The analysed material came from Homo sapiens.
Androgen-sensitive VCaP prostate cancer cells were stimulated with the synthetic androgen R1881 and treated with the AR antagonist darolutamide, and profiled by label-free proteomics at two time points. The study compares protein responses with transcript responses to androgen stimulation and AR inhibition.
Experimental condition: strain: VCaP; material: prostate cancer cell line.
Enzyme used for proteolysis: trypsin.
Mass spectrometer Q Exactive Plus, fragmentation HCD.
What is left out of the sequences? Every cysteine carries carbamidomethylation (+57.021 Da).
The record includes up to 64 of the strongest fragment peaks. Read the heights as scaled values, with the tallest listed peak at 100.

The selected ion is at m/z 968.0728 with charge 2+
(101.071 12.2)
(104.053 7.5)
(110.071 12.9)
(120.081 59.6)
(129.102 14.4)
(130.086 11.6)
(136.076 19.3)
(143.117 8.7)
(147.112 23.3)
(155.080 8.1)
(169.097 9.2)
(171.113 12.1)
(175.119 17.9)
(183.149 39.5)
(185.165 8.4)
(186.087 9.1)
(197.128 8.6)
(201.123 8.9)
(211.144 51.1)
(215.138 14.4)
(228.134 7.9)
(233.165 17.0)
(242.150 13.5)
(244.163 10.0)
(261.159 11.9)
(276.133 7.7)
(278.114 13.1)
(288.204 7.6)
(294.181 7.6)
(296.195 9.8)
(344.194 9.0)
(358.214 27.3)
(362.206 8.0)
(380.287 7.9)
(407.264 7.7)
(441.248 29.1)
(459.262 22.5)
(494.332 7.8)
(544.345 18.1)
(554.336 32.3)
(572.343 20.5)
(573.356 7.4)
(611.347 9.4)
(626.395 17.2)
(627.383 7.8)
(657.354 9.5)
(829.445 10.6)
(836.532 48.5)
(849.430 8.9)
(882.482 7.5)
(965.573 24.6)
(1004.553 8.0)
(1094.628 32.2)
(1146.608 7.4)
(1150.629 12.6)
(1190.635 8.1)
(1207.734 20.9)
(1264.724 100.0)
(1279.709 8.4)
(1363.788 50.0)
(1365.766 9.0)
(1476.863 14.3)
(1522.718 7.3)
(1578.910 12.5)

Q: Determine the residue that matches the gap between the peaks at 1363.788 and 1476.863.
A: A difference of 113.075 is observed; it matches leucine or isoleucine (L/I), residue mass 113.084.

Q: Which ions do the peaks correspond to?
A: 120.081: F immonium; 143.117: int GL-CO; 171.113: int GL; 175.119: y_1; 183.149: a_2; 197.128: int TL-H2O; 211.144: b_2; 215.138: int TL; 233.165: int LF-CO; 242.150: int LAG; 261.159: int LF; 288.204: y_2; 344.194: int LFT-H2O; 358.214: b_3; 362.206: int LFT; 441.248: b_4-H2O; 459.262: b_4; 544.345: a_5; 554.336: b_5-H2O; 572.343: b_5; 626.395: y_6; 836.532: y_8; 965.573: y_9; 1094.628: y_10; 1264.724: y_12; 1363.788: y_13; 1476.863: y_14

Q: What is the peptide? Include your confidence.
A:
  PLFTLVGLEEPLPLAGIR | 99%